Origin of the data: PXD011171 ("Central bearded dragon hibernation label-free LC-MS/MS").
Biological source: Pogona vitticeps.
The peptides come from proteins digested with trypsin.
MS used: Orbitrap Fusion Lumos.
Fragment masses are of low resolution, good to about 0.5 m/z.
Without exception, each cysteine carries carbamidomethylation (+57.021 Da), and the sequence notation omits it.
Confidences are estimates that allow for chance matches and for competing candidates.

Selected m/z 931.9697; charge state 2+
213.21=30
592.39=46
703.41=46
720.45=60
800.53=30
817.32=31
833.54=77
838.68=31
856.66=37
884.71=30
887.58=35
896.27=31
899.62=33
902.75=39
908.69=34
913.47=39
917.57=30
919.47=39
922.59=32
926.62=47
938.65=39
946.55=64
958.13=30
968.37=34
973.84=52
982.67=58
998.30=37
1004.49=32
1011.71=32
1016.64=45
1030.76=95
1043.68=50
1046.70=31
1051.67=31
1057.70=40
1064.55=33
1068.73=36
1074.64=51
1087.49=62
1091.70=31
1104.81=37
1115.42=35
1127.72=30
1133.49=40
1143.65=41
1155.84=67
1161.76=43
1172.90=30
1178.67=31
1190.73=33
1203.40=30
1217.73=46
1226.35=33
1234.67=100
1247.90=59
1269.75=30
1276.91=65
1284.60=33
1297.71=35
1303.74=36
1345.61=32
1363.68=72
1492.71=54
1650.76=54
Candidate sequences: {"VLSAEECQLIQSTWAK": "99%"}
Precursor error: +0.2 ppm
Source protein: Hemoglobin subunit alpha-D-like (LOC110089112, A0A6J0V5V6)
Position in protein: 2-17
Explained peaks: 1234.67 y10+, 833.54 y7+, 1363.68 y11+, 946.55 y8+, 720.45 y6+, 1650.76 y14+, 1492.71 y12+, 1074.64 y9+, 592.39 y5+, 1143.65 b10+, 917.57 b8+, 213.21 b2+